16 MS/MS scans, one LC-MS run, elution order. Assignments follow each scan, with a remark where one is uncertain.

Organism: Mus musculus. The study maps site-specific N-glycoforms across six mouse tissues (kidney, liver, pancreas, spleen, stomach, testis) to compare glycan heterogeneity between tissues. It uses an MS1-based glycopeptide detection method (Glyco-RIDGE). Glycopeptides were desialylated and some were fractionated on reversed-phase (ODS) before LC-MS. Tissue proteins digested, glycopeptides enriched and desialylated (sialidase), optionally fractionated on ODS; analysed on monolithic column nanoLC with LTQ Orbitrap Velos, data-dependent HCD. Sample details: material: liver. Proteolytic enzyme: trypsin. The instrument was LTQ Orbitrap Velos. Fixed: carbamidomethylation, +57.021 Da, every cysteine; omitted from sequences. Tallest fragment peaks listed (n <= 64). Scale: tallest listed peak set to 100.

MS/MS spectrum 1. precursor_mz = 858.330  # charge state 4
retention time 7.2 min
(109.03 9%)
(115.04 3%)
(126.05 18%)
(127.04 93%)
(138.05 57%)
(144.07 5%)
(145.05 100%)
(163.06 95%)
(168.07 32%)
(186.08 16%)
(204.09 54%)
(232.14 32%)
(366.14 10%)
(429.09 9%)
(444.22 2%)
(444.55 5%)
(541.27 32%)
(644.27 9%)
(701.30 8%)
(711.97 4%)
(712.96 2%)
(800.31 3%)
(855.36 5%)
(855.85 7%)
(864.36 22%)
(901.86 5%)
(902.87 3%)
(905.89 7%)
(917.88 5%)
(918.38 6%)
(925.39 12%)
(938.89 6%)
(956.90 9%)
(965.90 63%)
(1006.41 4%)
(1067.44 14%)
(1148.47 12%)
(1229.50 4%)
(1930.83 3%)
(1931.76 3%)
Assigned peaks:
| m/z | ion |
|---|---|
| 232.14 | y2 +GR |
| 444.22 | y4 +PD |
| 541.27 | y5 +P |
| 701.30 | y6 +C |
| 925.39 | y8 +SH |
| 800.31 | y14 2+ |
| 138.05 | oxonium HexNAc fragment |
| 144.07 | oxonium HexNAc fragment |
| 168.07 | oxonium HexNAc-2H2O |
| 186.08 | oxonium HexNAc-H2O |
| 204.09 | oxonium HexNAc |
| 366.14 | oxonium HexHexNAc |
| 644.27 | Y1 3+ |
| 711.97 | Y2 3+ |
| 864.36 | Y0 2+ |
| 965.90 | Y1 2+ |
| 1067.44 | Y2 2+ |
| 1148.47 | Y3 2+ |
| 1229.50 | Y4 2+ |
Assignment: KPCN[+1702.5813]TSDSHCPPDGR (highly likely)

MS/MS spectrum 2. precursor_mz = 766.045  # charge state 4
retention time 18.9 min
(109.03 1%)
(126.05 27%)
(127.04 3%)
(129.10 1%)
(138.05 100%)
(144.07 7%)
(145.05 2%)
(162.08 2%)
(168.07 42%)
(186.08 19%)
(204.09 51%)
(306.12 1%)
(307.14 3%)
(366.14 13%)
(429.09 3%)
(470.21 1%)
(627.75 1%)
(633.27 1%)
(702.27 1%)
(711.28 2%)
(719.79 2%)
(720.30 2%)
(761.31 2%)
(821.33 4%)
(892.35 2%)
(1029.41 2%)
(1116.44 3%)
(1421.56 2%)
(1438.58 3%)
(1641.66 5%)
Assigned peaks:
| m/z | ion |
|---|---|
| 307.14 | y2 +CK |
| 470.21 | y3 +Y |
| 633.27 | y4 +Y |
| 892.35 | y7 +SGD |
| 1029.41 | y8 +H |
| 1116.44 | y9 +S |
| 162.08 | b3 2+ +ANH |
| 129.10 | y1-H2O |
| 306.12 | b3-NH3 |
| 138.05 | oxonium HexNAc fragment |
| 144.07 | oxonium HexNAc fragment |
| 168.07 | oxonium HexNAc-2H2O |
| 186.08 | oxonium HexNAc-H2O |
| 204.09 | oxonium HexNAc |
| 366.14 | oxonium HexHexNAc |
| 719.79 | Y0 2+ |
| 821.33 | Y1 2+ |
| 1438.58 | Y0 |
| 1641.66 | Y1 |
| 720.30 | Y0 2+ isotope |
Assignment: AN[+1622.5816]HSHSGDYYCK (highly likely)

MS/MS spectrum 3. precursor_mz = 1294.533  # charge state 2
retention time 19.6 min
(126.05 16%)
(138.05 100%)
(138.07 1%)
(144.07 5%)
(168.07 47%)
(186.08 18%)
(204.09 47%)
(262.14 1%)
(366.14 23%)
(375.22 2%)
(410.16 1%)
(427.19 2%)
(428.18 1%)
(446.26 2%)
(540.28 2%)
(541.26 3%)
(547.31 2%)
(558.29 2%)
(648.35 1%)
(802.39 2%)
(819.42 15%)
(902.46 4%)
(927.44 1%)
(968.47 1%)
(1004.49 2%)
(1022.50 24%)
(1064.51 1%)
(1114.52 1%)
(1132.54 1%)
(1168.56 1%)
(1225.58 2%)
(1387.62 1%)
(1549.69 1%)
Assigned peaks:
| m/z | ion |
|---|---|
| 262.14 | y2 +DK |
| 375.22 | y3 +I |
| 446.26 | y4 +A |
| 547.31 | y5 +T |
| 558.29 | b6 |
| 427.19 | b5-H2O |
| 428.18 | b5-NH3 |
| 540.28 | b6-H2O |
| 541.26 | b6-NH3 |
| 138.05 | oxonium HexNAc fragment |
| 144.07 | oxonium HexNAc fragment |
| 168.07 | oxonium HexNAc-2H2O |
| 186.08 | oxonium HexNAc-H2O |
| 204.09 | oxonium HexNAc |
| 366.14 | oxonium HexHexNAc |
| 819.42 | Y0 |
| 1022.50 | Y1 |
| 1168.56 | Y1+Fuc |
| 1225.58 | Y2 |
| 1387.62 | Y3 |
| 1549.69 | Y4 |
Assignment: GN[+1768.6395]TTAIDK (highly likely)

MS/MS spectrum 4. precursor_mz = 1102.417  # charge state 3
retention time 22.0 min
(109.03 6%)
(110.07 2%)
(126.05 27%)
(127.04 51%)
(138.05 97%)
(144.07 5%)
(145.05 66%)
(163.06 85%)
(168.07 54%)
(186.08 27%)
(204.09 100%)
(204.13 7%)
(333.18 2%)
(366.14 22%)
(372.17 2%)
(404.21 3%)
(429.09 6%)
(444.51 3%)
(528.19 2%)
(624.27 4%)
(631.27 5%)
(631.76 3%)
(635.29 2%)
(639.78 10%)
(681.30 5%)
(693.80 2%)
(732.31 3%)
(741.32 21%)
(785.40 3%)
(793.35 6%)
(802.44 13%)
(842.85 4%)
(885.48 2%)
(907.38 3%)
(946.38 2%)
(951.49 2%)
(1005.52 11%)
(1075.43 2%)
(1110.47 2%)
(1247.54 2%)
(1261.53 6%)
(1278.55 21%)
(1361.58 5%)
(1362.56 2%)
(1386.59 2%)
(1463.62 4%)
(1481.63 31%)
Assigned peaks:
| m/z | ion |
|---|---|
| 204.13 | y2 +GK |
| 333.18 | y3 +E |
| 404.21 | y4 +A |
| 635.29 | y6 +CA |
| 793.35 | y8 +GT |
| 372.17 | b3 +FSH |
| 946.38 | b9 |
| 1075.43 | b10 +E |
| 138.05 | oxonium HexNAc fragment |
| 144.07 | oxonium HexNAc fragment |
| 168.07 | oxonium HexNAc-2H2O |
| 186.08 | oxonium HexNAc-H2O |
| 204.09 | oxonium HexNAc |
| 366.14 | oxonium HexHexNAc |
| 528.19 | oxonium Hex2HexNAc |
| 639.78 | Y0 2+ |
| 741.32 | Y1 2+ |
| 1278.55 | Y0 |
| 1481.63 | Y1 |
| 110.07 | immonium H |
Assignment: FSHN[+2026.6870]GTCAAEGK (highly likely)

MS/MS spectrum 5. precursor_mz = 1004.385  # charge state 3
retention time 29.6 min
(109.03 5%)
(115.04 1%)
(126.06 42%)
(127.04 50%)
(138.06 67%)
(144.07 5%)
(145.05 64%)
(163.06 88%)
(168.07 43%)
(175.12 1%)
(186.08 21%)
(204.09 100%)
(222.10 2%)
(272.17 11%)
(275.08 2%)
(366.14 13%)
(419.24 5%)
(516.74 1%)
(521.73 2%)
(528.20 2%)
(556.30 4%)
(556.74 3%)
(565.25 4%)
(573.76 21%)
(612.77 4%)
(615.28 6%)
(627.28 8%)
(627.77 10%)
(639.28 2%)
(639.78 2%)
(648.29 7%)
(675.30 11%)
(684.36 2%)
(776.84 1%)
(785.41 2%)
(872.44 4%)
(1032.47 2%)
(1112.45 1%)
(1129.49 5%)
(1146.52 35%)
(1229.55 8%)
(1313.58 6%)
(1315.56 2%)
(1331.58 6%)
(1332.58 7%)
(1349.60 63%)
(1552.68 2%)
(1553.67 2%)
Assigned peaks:
| m/z | ion |
|---|---|
| 175.12 | y1 +R |
| 272.17 | y2 +P |
| 419.24 | y3 +F |
| 556.30 | y4 +H |
| 684.36 | y5 +Q |
| 785.41 | y6 +T |
| 872.44 | y7 +S |
| 1032.47 | y8 +C |
| 516.74 | y8 2+ |
| 275.08 | b2 +NC |
| 138.06 | oxonium HexNAc fragment |
| 144.07 | oxonium HexNAc fragment |
| 168.07 | oxonium HexNAc-2H2O |
| 186.08 | oxonium HexNAc-H2O |
| 204.09 | oxonium HexNAc |
| 366.14 | oxonium HexHexNAc |
| 528.20 | oxonium Hex2HexNAc |
| 573.76 | Y0 2+ |
| 675.30 | Y1 2+ |
| 776.84 | Y2 2+ |
| 1146.52 | Y0 |
| 1349.60 | Y1 |
| 1552.68 | Y2 |
| 1553.67 | Y2 isotope |
Assignment: N[+1864.6342]CSTQHFPR (highly likely)

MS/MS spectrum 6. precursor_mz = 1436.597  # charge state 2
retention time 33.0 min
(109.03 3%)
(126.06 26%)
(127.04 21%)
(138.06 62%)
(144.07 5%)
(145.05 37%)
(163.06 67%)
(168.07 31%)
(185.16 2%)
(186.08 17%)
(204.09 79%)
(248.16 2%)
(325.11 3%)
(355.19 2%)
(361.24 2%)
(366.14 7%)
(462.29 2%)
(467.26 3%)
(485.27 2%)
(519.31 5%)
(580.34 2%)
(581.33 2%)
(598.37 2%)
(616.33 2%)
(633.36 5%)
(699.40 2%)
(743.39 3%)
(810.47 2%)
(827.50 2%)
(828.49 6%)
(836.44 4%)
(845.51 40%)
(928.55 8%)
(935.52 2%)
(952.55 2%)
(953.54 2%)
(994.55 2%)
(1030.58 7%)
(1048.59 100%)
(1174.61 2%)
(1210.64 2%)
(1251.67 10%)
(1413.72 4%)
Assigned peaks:
| m/z | ion |
|---|---|
| 248.16 | y2 +TK |
| 361.24 | y3 +L |
| 462.29 | y4 +T |
| 519.31 | y5 +G |
| 633.36 | y6 +N |
| 485.27 | b5 |
| 699.40 | b7 +LT |
| 616.33 | y6-NH3 |
| 467.26 | b5-H2O |
| 580.34 | b6-H2O |
| 581.33 | b6-NH3 |
| 185.16 | a2 |
| 138.06 | oxonium HexNAc fragment |
| 144.07 | oxonium HexNAc fragment |
| 168.07 | oxonium HexNAc-2H2O |
| 186.08 | oxonium HexNAc-H2O |
| 204.09 | oxonium HexNAc |
| 366.14 | oxonium HexHexNAc |
| 845.51 | Y0 |
| 1048.59 | Y1 |
| 1251.67 | Y2 |
| 1413.72 | Y3 |
Assignment: IVN[+2026.6870]GTLTK (highly likely)

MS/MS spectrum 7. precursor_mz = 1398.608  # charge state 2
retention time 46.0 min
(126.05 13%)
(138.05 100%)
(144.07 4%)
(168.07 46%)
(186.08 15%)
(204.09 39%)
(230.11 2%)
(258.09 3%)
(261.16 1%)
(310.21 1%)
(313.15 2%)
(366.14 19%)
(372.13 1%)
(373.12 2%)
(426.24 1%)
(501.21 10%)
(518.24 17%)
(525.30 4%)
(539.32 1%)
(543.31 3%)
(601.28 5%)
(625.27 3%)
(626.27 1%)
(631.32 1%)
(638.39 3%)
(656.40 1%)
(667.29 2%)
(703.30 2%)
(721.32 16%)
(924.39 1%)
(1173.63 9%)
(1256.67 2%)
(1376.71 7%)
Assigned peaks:
| m/z | ion |
|---|---|
| 261.16 | y2 +NK |
| 518.24 | y4 +PC |
| 631.32 | y5 +I |
| 543.31 | b5 |
| 656.40 | b6 +I |
| 501.21 | y4-NH3 |
| 525.30 | b5-H2O |
| 638.39 | b6-H2O |
| 138.05 | oxonium HexNAc fragment |
| 144.07 | oxonium HexNAc fragment |
| 168.07 | oxonium HexNAc-2H2O |
| 186.08 | oxonium HexNAc-H2O |
| 204.09 | oxonium HexNAc |
| 366.14 | oxonium HexHexNAc |
| 1173.63 | Y0 |
| 1376.71 | Y1 |
| 258.09 | internal PC |
| 372.13 | internal PCN |
Assignment: LVTQTIPCN[+1622.5816]K (highly likely)

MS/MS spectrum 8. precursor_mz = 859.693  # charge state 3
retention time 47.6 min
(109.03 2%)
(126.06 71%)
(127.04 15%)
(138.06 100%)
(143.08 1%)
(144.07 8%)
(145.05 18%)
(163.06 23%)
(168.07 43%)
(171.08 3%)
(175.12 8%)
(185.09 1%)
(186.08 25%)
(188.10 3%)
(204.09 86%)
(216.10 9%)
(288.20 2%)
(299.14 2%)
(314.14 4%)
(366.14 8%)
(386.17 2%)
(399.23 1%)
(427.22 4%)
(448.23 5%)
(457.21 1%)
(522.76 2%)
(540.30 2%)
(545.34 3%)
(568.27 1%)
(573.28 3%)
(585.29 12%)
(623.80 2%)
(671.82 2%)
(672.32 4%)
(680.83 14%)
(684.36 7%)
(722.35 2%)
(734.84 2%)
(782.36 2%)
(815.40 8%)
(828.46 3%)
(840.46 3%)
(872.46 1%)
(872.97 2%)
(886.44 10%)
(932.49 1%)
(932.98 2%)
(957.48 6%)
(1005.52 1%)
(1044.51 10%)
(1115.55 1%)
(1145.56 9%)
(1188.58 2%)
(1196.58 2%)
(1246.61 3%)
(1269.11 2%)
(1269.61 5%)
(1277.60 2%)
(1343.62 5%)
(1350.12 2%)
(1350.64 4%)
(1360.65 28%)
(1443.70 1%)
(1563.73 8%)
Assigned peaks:
| m/z | ion |
|---|---|
| 175.12 | y1 +R |
| 288.20 | y2 +L |
| 448.23 | y3 +C |
| 585.29 | y4 +H |
| 684.36 | y5 +V |
| 815.40 | y6 +M |
| 886.44 | y7 +A |
| 957.48 | y8 +A |
| 1044.51 | y9 +S |
| 522.76 | y9 2+ |
| 1145.56 | y10 +T |
| 573.28 | y10 2+ |
| 1246.61 | y11 +T |
| 623.80 | y11 2+ |
| 216.10 | b2 +NT |
| 568.27 | y4-NH3 |
| 299.14 | b3-H2O |
| 386.17 | b4-H2O |
| 188.10 | a2 |
| 138.06 | oxonium HexNAc fragment |
| 144.07 | oxonium HexNAc fragment |
| 168.07 | oxonium HexNAc-2H2O |
| 186.08 | oxonium HexNAc-H2O |
| 204.09 | oxonium HexNAc |
| 366.14 | oxonium HexHexNAc |
| 680.83 | Y0 2+ |
| 782.36 | Y1 2+ |
| 1360.65 | Y0 |
| 1563.73 | Y1 |
| 143.08 | internal AA |
Assignment: N[+1216.4229]TTSAAMVHCLR (highly likely)

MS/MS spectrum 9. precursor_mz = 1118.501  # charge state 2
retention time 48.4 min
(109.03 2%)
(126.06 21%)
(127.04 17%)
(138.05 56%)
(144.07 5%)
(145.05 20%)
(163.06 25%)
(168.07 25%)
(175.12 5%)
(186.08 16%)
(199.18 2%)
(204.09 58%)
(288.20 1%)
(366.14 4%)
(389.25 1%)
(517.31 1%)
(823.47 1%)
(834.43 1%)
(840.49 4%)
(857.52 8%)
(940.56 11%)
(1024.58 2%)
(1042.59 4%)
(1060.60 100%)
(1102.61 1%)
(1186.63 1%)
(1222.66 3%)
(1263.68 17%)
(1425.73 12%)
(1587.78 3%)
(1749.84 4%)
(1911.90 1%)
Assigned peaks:
| m/z | ion |
|---|---|
| 175.12 | y1 +R |
| 288.20 | y2 +L |
| 389.25 | y3 +T |
| 517.31 | y4 +Q |
| 199.18 | a2 |
| 138.05 | oxonium HexNAc fragment |
| 144.07 | oxonium HexNAc fragment |
| 168.07 | oxonium HexNAc-2H2O |
| 186.08 | oxonium HexNAc-H2O |
| 204.09 | oxonium HexNAc |
| 366.14 | oxonium HexHexNAc |
| 857.52 | Y0 |
| 1060.60 | Y1 |
| 1263.68 | Y2 |
| 1425.73 | Y3 |
| 1587.78 | Y4 |
| 1749.84 | Y5 |
Assignment: LLN[+1378.4757]QTLR (highly likely)

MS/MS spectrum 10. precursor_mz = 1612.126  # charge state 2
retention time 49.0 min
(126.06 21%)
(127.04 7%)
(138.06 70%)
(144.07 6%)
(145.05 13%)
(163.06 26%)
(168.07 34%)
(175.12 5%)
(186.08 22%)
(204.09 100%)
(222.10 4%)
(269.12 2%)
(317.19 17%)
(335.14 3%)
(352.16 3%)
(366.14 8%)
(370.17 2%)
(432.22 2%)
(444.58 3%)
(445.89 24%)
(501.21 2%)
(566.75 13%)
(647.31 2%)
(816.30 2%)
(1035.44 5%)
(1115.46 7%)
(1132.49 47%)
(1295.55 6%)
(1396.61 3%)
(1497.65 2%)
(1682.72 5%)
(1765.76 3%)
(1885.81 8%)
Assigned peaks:
| m/z | ion |
|---|---|
| 175.12 | y1 +R |
| 317.19 | y3 +AA |
| 432.22 | y4 +D |
| 647.31 | y6 +SQ |
| 1035.44 | y9 +PMC |
| 1132.49 | y10 +P |
| 566.75 | y10 2+ |
| 1295.55 | y11 +Y |
| 1396.61 | y12 +T |
| 1497.65 | y13 +T |
| 1115.46 | y10-NH3 |
| 269.12 | b3-H2O |
| 370.17 | b4-H2O |
| 138.06 | oxonium HexNAc fragment |
| 144.07 | oxonium HexNAc fragment |
| 168.07 | oxonium HexNAc-2H2O |
| 186.08 | oxonium HexNAc-H2O |
| 204.09 | oxonium HexNAc |
| 366.14 | oxonium HexHexNAc |
| 1682.72 | Y0 |
| 1885.81 | Y1 |
Assignment: N[+1540.5285]ATTYPPMCSQDAAR (highly likely)

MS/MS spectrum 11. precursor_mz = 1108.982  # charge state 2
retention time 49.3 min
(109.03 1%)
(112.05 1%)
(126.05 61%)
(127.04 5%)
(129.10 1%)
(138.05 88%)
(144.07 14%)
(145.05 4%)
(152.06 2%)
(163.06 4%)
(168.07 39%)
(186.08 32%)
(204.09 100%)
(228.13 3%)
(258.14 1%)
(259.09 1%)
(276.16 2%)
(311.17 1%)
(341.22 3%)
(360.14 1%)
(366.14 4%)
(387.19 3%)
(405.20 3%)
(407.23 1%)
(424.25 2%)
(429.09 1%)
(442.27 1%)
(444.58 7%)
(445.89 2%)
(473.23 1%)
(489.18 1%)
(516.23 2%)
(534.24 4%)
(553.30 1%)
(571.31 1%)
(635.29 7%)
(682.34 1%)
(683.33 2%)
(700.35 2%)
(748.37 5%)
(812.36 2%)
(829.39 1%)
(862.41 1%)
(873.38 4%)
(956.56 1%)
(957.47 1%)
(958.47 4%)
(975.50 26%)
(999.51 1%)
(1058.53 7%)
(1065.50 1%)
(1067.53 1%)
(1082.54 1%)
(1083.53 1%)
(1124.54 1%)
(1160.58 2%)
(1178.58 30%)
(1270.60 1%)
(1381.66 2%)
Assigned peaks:
| m/z | ion |
|---|---|
| 276.16 | y2 +EK |
| 405.20 | y3 +E |
| 534.24 | y4 +E |
| 635.29 | y5 +T |
| 748.37 | y6 +L |
| 862.41 | y7 +N |
| 228.13 | b2 +LN |
| 341.22 | b3 +L |
| 442.27 | b4 +T |
| 571.31 | b5 +E |
| 700.35 | b6 +E |
| 829.39 | b7 +E |
| 129.10 | y1-H2O |
| 258.14 | y2-H2O |
| 387.19 | y3-H2O |
| 516.23 | y4-H2O |
| 424.25 | b4-H2O |
| 553.30 | b5-H2O |
| 682.34 | b6-H2O |
| 683.33 | b6-NH3 |
| 812.36 | b7-NH3 |
| 138.05 | oxonium HexNAc fragment |
| 144.07 | oxonium HexNAc fragment |
| 168.07 | oxonium HexNAc-2H2O |
| 186.08 | oxonium HexNAc-H2O |
| 204.09 | oxonium HexNAc |
| 366.14 | oxonium HexHexNAc |
| 975.50 | Y0 |
| 1178.58 | Y1 |
| 1381.66 | Y2 |
| 259.09 | internal EE |
| 360.14 | internal TEE |
| 473.23 | internal LTEE |
| 489.18 | internal TEEE |
Assignment: LNLTEEEK with an N-glycan of about 1241 Da, composition not settled (highly likely)

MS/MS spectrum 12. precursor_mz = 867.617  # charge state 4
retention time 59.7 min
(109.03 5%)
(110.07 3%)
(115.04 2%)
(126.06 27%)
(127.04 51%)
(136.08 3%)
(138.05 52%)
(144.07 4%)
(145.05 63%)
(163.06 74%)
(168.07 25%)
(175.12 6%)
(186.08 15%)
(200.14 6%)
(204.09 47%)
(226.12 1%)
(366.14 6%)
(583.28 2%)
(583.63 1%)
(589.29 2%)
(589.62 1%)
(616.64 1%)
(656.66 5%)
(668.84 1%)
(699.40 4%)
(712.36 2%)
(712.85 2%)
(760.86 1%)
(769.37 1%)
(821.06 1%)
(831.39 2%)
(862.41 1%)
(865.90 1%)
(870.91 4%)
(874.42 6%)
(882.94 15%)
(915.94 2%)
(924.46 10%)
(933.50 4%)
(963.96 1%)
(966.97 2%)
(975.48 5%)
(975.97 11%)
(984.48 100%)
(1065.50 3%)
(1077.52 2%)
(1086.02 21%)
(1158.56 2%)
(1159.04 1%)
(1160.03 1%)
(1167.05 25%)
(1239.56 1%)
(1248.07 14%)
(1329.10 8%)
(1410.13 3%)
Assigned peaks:
| m/z | ion |
|---|---|
| 175.12 | y1 +R |
| 699.40 | y6 |
| 933.50 | y8 +PH |
| 668.84 | y11 2+ +SCR |
| 712.36 | y12 2+ +S |
| 769.37 | y13 2+ +N |
| 760.86 | y13-NH3 2+ |
| 200.14 | a2 |
| 138.05 | oxonium HexNAc fragment |
| 144.07 | oxonium HexNAc fragment |
| 168.07 | oxonium HexNAc-2H2O |
| 186.08 | oxonium HexNAc-H2O |
| 204.09 | oxonium HexNAc |
| 366.14 | oxonium HexHexNAc |
| 656.66 | Y1 3+ |
| 882.94 | Y0 2+ |
| 984.48 | Y1 2+ |
| 1086.02 | Y2 2+ |
| 1167.05 | Y3 2+ |
| 1248.07 | Y4 2+ |
| 1329.10 | Y5 2+ |
| 226.12 | internal PGA |
| 110.07 | immonium H |
Assignment: NIN[+1702.5813]SSCRPHPGAWLR (highly likely)

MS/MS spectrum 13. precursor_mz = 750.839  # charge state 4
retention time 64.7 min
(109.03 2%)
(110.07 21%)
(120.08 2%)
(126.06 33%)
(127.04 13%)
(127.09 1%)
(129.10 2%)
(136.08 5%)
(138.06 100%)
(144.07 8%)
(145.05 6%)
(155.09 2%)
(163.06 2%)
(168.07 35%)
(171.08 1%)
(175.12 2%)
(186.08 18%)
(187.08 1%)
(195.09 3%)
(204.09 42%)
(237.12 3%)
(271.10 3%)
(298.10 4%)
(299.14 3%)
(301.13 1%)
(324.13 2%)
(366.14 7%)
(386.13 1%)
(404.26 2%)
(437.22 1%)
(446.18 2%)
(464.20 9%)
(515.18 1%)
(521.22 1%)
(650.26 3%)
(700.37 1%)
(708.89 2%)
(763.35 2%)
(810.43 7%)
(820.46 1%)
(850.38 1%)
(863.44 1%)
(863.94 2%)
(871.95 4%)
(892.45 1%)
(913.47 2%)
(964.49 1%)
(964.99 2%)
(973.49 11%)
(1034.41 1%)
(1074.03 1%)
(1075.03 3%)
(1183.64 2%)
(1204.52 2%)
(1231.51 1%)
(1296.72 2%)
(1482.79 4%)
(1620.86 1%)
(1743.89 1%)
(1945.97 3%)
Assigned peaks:
| m/z | ion |
|---|---|
| 404.26 | y3 +TRK |
| 708.89 | y12 2+ |
| 464.20 | b3 +YYH |
| 521.22 | b4 +G |
| 650.26 | b5 +E |
| 763.35 | b6 +L |
| 850.38 | b7 +S |
| 129.10 | y1-H2O |
| 700.37 | y12-NH3 2+ |
| 446.18 | b3-H2O |
| 299.14 | a2 |
| 138.06 | oxonium HexNAc fragment |
| 144.07 | oxonium HexNAc fragment |
| 168.07 | oxonium HexNAc-2H2O |
| 186.08 | oxonium HexNAc-H2O |
| 204.09 | oxonium HexNAc |
| 366.14 | oxonium HexHexNAc |
| 871.95 | Y0 2+ |
| 973.49 | Y1 2+ |
| 1075.03 | Y2 2+ |
| 1945.97 | Y1 |
| 195.09 | internal HG |
| 301.13 | internal YH |
| 324.13 | internal HGE |
| 437.22 | internal HGEL |
| 110.07 | immonium H |
| 136.08 | immonium Y |
Assignment: YYHGELSYLN[+1257.4494]VTRK (highly likely)

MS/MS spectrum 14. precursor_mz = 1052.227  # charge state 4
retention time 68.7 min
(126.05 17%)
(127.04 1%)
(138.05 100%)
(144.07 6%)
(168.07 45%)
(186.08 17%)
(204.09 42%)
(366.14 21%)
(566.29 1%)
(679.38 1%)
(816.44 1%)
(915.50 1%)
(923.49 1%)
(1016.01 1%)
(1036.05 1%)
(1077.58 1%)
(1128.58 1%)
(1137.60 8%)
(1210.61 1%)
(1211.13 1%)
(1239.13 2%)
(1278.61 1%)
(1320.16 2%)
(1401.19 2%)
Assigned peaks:
| m/z | ion |
|---|---|
| 566.29 | b5 |
| 679.38 | b6 +L |
| 816.44 | b7 +H |
| 915.50 | b8 +V |
| 138.05 | oxonium HexNAc fragment |
| 144.07 | oxonium HexNAc fragment |
| 168.07 | oxonium HexNAc-2H2O |
| 186.08 | oxonium HexNAc-H2O |
| 204.09 | oxonium HexNAc |
| 366.14 | oxonium HexHexNAc |
| 1036.05 | Y0 2+ |
| 1137.60 | Y1 2+ |
| 1210.61 | Y1+Fuc 2+ |
| 1239.13 | Y2 2+ |
| 1320.16 | Y3 2+ |
| 1401.19 | Y4 2+ |
Assignment: SLLDHLHVGVGRDN[+2133.7717]VSQPK selected as M+1 (highly likely)

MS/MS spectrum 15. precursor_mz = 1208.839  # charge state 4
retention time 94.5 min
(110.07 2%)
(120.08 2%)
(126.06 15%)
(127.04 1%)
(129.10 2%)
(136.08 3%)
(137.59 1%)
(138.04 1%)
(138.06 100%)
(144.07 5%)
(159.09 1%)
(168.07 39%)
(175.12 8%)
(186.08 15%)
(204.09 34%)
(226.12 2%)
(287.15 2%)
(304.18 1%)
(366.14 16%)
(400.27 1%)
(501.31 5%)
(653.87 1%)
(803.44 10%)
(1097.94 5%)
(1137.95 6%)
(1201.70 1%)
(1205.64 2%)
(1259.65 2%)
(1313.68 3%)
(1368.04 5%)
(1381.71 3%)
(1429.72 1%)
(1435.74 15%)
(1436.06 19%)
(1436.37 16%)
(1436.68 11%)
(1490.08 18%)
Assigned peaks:
| m/z | ion |
|---|---|
| 175.12 | y1 +R |
| 400.27 | y3 +PK |
| 501.31 | y4 +T |
| 1201.70 | y10 |
| 304.18 | b2 +FR |
| 803.44 | b7 |
| 653.87 | b11 2+ |
| 287.15 | b2-NH3 |
| 138.06 | oxonium HexNAc fragment |
| 144.07 | oxonium HexNAc fragment |
| 168.07 | oxonium HexNAc-2H2O |
| 186.08 | oxonium HexNAc-H2O |
| 204.09 | oxonium HexNAc |
| 366.14 | oxonium HexHexNAc |
| 1137.95 | Y1 3+ |
| 1205.64 | Y2 3+ |
| 1259.65 | Y3 3+ |
| 1313.68 | Y4 3+ |
| 120.08 | immonium F |
| 136.08 | immonium Y |
Assignment: FRVVSVDISFRPLN[+1622.5816]ETFPVVYIETPKR selected as M+1 (highly likely)

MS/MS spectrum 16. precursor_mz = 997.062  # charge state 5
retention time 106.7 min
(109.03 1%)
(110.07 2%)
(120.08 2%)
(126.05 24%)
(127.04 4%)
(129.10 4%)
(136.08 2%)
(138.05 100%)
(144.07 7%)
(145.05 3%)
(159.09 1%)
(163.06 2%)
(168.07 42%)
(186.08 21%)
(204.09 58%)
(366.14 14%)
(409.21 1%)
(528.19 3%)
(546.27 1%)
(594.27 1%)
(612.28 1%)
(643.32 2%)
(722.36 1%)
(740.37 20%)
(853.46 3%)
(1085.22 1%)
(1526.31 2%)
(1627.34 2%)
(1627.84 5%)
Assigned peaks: -
Assignment: not identified